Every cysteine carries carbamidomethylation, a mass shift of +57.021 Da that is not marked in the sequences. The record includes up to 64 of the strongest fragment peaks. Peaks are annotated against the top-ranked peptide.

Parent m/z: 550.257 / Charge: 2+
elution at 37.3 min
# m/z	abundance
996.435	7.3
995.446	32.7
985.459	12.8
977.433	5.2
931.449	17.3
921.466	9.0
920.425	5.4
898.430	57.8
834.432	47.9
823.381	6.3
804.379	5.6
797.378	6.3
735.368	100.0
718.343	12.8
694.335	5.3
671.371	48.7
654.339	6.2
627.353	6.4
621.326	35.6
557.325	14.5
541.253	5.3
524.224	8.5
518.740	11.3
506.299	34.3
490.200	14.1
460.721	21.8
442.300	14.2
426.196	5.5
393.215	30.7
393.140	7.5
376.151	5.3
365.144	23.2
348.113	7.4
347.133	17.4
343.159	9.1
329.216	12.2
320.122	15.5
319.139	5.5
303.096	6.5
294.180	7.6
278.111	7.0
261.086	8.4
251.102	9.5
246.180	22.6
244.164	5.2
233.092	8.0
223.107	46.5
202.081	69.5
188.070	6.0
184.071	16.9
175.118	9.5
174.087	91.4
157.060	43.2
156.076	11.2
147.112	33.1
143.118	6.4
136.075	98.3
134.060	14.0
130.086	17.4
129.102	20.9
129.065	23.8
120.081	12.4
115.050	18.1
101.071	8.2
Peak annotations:
735.37 y6+
136.08 Y immonium
174.09 a2+
202.08 b2+
898.43 y7+
671.37 y6-CH4SO+
834.43 y7-CH4SO+
223.11 int SY-CO
621.33 y5+
506.30 y4+
147.11 y1+
393.22 y3+
365.14 b3+
246.18 y2+
129.10 y1-H2O+
347.13 b3-H2O+
130.09 y1-NH3+
184.07 b2-H2O+
557.33 y5-CH4SO+
442.30 y4-CH4SO+
718.34 y6-NH3+
985.46 y8+
329.22 y3-CH4SO+
251.10 int SY
343.16 int NDL
921.47 y8-CH4SO+
233.09 int SY-H2O
393.14 int YND
278.11 int YN
376.15 int DLM[Oxidation]
541.25 prec-H2O++
Leading candidate: NSYNDLM[Oxidation]VK
How sure: confident, 99%
Also possible: none found
Modified residues: oxidation on M7
Bond coverage: 8 of 8
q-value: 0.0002
Taxon: Marchantia polymorpha
Observed mass: 1098.499 Da

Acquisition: The sample material stems from Marchantia polymorpha. Enzymatic digestion was performed using trypsin. The instrument was Q Exactive Plus, and the fragmentation method was HCD.